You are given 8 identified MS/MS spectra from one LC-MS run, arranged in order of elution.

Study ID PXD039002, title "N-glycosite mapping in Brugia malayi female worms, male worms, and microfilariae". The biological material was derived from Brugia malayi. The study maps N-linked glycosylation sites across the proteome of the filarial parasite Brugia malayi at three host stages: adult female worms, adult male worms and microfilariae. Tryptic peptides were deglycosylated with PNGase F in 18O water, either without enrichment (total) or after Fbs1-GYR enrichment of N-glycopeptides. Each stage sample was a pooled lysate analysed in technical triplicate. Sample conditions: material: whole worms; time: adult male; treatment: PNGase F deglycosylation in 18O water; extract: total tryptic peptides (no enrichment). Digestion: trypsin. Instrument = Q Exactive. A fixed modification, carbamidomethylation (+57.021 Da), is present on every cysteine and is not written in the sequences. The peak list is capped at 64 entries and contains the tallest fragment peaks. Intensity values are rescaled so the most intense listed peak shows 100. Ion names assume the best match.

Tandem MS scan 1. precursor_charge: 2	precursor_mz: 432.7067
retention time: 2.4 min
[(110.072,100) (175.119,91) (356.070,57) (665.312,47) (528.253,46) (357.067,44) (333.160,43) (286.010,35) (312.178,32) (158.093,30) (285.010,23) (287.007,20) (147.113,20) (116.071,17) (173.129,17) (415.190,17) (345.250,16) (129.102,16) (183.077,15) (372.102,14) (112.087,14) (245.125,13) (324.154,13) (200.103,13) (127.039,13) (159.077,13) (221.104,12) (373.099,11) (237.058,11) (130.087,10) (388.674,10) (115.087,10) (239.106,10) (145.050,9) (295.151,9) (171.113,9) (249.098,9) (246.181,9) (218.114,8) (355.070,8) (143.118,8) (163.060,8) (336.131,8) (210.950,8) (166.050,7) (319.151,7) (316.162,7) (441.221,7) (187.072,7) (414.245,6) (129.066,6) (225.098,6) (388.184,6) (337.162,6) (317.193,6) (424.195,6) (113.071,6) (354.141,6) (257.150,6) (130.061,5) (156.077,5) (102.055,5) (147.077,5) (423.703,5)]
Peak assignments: 175.12 (y1), 312.18 (y2), 441.22 (y3), 528.25 (y4), 665.31 (y5), 333.16 (y5^2), 200.10 (b2), 337.16 (b3), 424.20 (b4), 158.09 (y1-NH3), 295.15 (y2-NH3), 324.15 (y5-H2O^2), 388.18 (y6-H2O^2), 388.67 (y6-NH3^2), 183.08 (b2-NH3), 319.15 (b3-H2O), 423.70 (parent-H2O^2), 225.10 (HS internal), 336.13 (HSE-H2O internal), 354.14 (HSE internal), 102.06 (imm(E)), 110.07 (imm(H)), 112.09 (imm(R-NH3))
Top candidate: AQHSEHR
How sure: very high, 99%
Mods: none

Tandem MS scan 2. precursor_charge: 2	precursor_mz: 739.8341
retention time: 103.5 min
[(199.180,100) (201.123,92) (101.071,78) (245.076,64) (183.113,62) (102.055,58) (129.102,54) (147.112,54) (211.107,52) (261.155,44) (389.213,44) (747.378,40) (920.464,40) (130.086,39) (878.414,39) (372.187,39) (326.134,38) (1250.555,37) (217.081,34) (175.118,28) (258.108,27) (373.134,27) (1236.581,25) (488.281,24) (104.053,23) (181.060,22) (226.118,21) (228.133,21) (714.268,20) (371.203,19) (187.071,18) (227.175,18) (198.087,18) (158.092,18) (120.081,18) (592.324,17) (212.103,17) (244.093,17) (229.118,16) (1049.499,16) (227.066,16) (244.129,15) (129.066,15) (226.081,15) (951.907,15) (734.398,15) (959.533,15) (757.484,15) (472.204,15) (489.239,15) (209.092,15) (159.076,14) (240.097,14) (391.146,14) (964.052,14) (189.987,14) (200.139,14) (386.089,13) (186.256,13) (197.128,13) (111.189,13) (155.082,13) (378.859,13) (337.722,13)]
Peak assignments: 147.11 (y1), 261.16 (y2), 389.21 (y3), 488.28 (y4), 747.38 (y6), 878.41 (y7), 1250.56 (y10), 229.12 (b2), 129.10 (y1-H2O), 130.09 (y1-NH3), 244.13 (y2-NH3), 371.20 (y3-H2O), 372.19 (y3-NH3), 211.11 (b2-H2O), 326.13 (b3-H2O), 714.27 (b6-H2O), 102.06 (a1), 201.12 (a2), 373.13 (DEQ internal), 391.15 (QMM internal), 472.20 (VDEQ internal), 101.07 (imm(Q)), 104.05 (imm(M))
Top candidate: EVDEQMMQVQNK
How sure: very high, 99%
Mods: none

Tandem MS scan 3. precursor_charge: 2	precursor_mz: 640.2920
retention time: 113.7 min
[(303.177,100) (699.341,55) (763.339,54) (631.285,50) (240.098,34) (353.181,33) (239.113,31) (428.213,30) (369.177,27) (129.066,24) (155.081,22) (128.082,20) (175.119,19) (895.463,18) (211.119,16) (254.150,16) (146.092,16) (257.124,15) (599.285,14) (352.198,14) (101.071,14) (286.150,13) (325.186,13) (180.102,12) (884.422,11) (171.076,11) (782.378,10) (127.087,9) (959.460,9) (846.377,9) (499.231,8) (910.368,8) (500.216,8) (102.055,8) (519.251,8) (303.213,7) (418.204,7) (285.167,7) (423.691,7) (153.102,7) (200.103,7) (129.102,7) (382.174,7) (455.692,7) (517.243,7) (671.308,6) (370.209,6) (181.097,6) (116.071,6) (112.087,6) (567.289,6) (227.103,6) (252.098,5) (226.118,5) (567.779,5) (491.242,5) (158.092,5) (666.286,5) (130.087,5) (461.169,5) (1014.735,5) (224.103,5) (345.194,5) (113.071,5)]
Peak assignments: 175.12 (y1), 303.18 (y2), 418.20 (y3), 519.25 (y4), 666.29 (y5), 763.34 (y6), 382.17 (y6^2), 910.37 (y7), 455.69 (y7^2), 257.12 (b2), 370.21 (b3), 517.24 (b4), 158.09 (y1-NH3), 285.17 (y2-H2O), 286.15 (y2-NH3), 699.34 (y6-CH4SO), 846.38 (y7-CH4SO), 423.69 (y7-CH4SO^2), 959.46 (y8-CH4SO), 239.11 (b2-H2O), 240.10 (b2-NH3), 352.20 (b3-H2O), 353.18 (b3-NH3), 499.23 (b4-H2O), 500.22 (b4-NH3), 101.07 (a1), 631.29 (parent-H2O^2), 461.17 (PM(+15.99)TD internal), 112.09 (imm(R-NH3))
Top candidate: QQIM(+15.99)PM(+15.99)TDQR
How sure: very high, 99%
Mods: oxidation on M4 and oxidation on M6

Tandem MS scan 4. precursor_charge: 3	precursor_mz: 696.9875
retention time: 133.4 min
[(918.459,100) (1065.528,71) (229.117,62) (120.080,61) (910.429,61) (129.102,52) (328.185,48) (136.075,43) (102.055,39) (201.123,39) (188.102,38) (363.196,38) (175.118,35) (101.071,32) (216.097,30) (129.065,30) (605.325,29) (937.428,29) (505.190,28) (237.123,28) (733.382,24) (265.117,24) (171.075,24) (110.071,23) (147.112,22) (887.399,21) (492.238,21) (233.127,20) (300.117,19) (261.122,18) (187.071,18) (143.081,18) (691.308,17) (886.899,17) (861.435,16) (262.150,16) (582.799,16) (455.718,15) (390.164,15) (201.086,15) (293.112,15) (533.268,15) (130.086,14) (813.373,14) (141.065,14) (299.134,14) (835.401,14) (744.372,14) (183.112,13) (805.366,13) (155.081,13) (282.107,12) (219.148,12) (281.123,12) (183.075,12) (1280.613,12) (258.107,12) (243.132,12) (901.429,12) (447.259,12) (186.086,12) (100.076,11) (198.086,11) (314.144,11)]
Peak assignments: 147.11 (y1), 813.37 (y6), 910.43 (y7), 455.72 (y7^2), 1280.61 (y11), 805.37 (y14^2), 886.90 (y15^2), 937.43 (y16^2), 216.10 (b2), 129.10 (y1-H2O), 130.09 (y1-NH3), 198.09 (b2-H2O), 299.13 (b3-H2O), 300.12 (b3-NH3), 188.10 (a2), 691.31 (parent-NH3^3), 258.11 (EAG internal), 390.16 (PYE internal), 505.19 (PYED internal), 102.06 (imm(E)), 136.08 (imm(Y)), 887.40 (y15^2 M+1)
Top candidate: NTTYEAEAGELPYEDMKK
How sure: high, 90%
Mods: none
Probably co-isolated: LDVFGQQLETSR (2+, m/z 696.86): 175.12 (y1), 229.12 (b2), 262.15 (y2), 328.19 (b3), 363.20 (y3), 492.24 (y4), 605.33 (y5), 733.38 (y6), 861.44 (y7), 918.46 (y8), 1065.53 (y9)

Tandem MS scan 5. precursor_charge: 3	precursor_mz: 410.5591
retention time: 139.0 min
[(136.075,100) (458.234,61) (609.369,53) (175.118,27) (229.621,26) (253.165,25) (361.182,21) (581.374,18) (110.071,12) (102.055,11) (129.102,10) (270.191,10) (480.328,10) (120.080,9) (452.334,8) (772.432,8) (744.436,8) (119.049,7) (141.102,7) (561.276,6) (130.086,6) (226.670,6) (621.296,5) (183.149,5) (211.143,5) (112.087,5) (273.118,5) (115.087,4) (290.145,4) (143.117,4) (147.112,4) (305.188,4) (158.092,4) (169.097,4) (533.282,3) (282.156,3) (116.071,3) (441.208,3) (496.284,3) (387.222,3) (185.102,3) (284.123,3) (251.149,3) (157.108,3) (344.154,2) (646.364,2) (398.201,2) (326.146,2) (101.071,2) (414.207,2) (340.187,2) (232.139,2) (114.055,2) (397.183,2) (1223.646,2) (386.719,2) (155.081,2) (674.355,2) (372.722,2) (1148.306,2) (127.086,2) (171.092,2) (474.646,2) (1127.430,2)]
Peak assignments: 175.12 (y1), 290.15 (y2), 361.18 (y3), 458.23 (y4), 229.62 (y4^2), 621.30 (y5), 270.19 (b2), 480.33 (b4), 609.37 (b5), 305.19 (b5^2), 772.43 (b6), 386.72 (b6^2), 157.11 (y1-H2O), 158.09 (y1-NH3), 273.12 (y2-NH3), 344.15 (y3-NH3), 441.21 (y4-NH3), 253.17 (b2-NH3), 127.09 (b2-NH3^2), 452.33 (a4), 581.37 (a5), 744.44 (a6), 141.10 (PA-CO internal), 169.10 (PA internal), 183.15 (PL-CO internal), 211.14 (PL internal), 284.12 (PAD internal), 340.19 (PLE internal), 496.28 (RPLE internal), 102.06 (imm(E)), 112.09 (imm(R-NH3)), 136.08 (imm(Y))
Top candidate: IRPLEYPADR
How sure: very high, 99%
Mods: none

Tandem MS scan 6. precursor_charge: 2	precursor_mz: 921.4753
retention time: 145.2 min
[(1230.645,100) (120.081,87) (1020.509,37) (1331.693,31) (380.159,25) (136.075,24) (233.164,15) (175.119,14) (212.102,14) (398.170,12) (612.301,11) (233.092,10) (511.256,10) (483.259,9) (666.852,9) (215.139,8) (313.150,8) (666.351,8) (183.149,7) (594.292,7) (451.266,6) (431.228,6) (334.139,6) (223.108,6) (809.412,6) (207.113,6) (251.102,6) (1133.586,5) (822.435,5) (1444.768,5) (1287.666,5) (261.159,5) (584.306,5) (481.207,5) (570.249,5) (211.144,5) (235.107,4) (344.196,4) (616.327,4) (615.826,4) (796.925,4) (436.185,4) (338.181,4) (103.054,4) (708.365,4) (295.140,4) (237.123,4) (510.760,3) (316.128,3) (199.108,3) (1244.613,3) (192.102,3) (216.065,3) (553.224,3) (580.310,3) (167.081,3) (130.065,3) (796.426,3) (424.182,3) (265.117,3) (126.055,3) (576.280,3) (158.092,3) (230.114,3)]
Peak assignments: 175.12 (y1), 338.18 (y2), 451.27 (y3), 580.31 (y4), 708.37 (y5), 809.41 (y6), 1020.51 (y8), 510.76 (y8^2), 1133.59 (y9), 1230.65 (y10), 615.83 (y10^2), 1331.69 (y11), 666.35 (y11^2), 1444.77 (y12), 796.43 (y13^2), 251.10 (b2), 398.17 (b3), 511.26 (b4), 612.30 (b5), 822.44 (b7), 158.09 (y1-NH3), 233.09 (b2-H2O), 380.16 (b3-H2O), 594.29 (b5-H2O), 223.11 (a2), 483.26 (a4), 584.31 (a5), 183.15 (PL-CO internal), 199.11 (TP internal), 207.11 (SF-CO internal), 211.14 (PL internal), 212.10 (PN internal), 215.14 (IT internal), 230.11 (TQ internal), 233.16 (FI-CO internal), 235.11 (SF internal), 261.16 (FI internal), 295.14 (PNT-H2O internal), 313.15 (PNT internal), 570.25 (PNTQE internal), 120.08 (imm(F)), 136.08 (imm(Y)), 616.33 (y10^2 M+1), 666.85 (y11^2 M+1), 796.93 (y13^2 M+1)
Top candidate: YSFITPLPNTQEIYR
How sure: very high, 99%
Mods: none

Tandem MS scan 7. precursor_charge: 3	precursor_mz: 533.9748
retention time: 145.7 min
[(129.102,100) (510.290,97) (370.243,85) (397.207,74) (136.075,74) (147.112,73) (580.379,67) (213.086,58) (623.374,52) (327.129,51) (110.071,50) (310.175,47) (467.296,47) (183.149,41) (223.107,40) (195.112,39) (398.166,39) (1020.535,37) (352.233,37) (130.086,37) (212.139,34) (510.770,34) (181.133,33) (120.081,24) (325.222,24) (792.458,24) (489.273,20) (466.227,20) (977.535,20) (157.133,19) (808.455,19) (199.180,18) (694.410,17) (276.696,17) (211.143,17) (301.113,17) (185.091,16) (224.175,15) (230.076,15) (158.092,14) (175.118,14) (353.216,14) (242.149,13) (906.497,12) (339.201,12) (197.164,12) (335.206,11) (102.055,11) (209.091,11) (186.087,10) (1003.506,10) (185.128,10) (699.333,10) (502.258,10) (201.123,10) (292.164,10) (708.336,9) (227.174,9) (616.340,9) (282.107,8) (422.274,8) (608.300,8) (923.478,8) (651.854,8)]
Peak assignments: 147.11 (y1), 310.18 (y2), 397.21 (y3), 510.29 (y4), 623.37 (y5), 694.41 (y6), 808.46 (y7), 923.48 (y8), 1020.54 (y9), 510.77 (y9^2), 370.24 (b3), 467.30 (b4), 580.38 (b5), 792.46 (b7), 906.50 (b8), 977.54 (b9), 489.27 (b9^2), 129.10 (y1-H2O), 130.09 (y1-NH3), 292.16 (y2-H2O), 1003.51 (y9-NH3), 502.26 (y9-NH3^2), 224.18 (b2-H2O), 352.23 (b3-H2O), 353.22 (b3-NH3), 157.13 (AI-CO internal), 158.09 (NA-CO internal), 183.15 (PL-CO internal), 185.09 (PD-CO internal), 185.13 (AI internal), 186.09 (NA internal), 199.18 (II-CO internal), 201.12 (IS internal), 211.14 (PL internal), 213.09 (PD internal), 227.17 (II internal), 230.08 (DN internal), 242.15 (IQ internal), 301.11 (DNA internal), 327.13 (PDN internal), 339.20 (IQP internal), 398.17 (PDNA internal), 608.30 (PLPDNA internal), 136.08 (imm(Y))
Top candidate: KIQPLPDNAIISYK
How sure: very high, 99%
Mods: none

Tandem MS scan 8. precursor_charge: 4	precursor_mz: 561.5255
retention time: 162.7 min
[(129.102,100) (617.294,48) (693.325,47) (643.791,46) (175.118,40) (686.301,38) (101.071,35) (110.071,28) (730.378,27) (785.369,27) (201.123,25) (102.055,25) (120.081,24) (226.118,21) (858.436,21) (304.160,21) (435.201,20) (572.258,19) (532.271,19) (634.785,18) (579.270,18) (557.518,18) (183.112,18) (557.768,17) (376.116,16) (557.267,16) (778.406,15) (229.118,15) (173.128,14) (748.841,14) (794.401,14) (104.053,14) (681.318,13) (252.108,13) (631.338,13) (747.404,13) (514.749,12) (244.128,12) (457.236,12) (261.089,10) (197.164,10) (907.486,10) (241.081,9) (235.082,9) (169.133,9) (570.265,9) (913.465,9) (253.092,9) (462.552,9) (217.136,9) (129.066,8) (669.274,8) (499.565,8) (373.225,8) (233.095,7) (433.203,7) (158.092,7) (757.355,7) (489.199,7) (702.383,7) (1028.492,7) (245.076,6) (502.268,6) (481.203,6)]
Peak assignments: 175.12 (y1), 304.16 (y2), 435.20 (y3), 572.26 (y4), 686.30 (y5), 785.37 (y6), 913.47 (y7), 457.24 (y7^2), 1028.49 (y8), 514.75 (y8^2), 579.27 (y9^2), 643.79 (y10^2), 693.33 (y11^2), 462.55 (y11^3), 757.36 (y12^2), 373.23 (b3), 502.27 (b4), 617.29 (b5), 730.38 (b6), 858.44 (b7), 158.09 (y1-NH3), 669.27 (y5-NH3), 570.27 (y9-H2O^2), 634.79 (y10-H2O^2), 748.84 (y12-NH3^2), 702.38 (a6), 557.27 (parent-NH3^4), 229.12 (DL internal), 233.10 (ME-CO internal), 244.13 (DK internal), 245.08 (ED internal), 252.11 (NH internal), 261.09 (ME internal), 376.12 (MED internal), 489.20 (LMED internal), 101.07 (imm(Q)), 102.06 (imm(E)), 104.05 (imm(M)), 110.07 (imm(H)), 557.52 (parent-NH3^4 M+1), 557.77 (parent-NH3^4 M+2)
Top candidate: KLMEDLQVEEDKVNHMER
How sure: very high, 99%
Mods: none
Probably co-isolated: SIIDHDIIFVVEER (3+, m/z 562.30): 201.12 (b2), 433.20 (y3), 532.27 (y4), 631.34 (y5), 681.32 (b6), 778.41 (y6), 794.40 (b7), 907.49 (b8)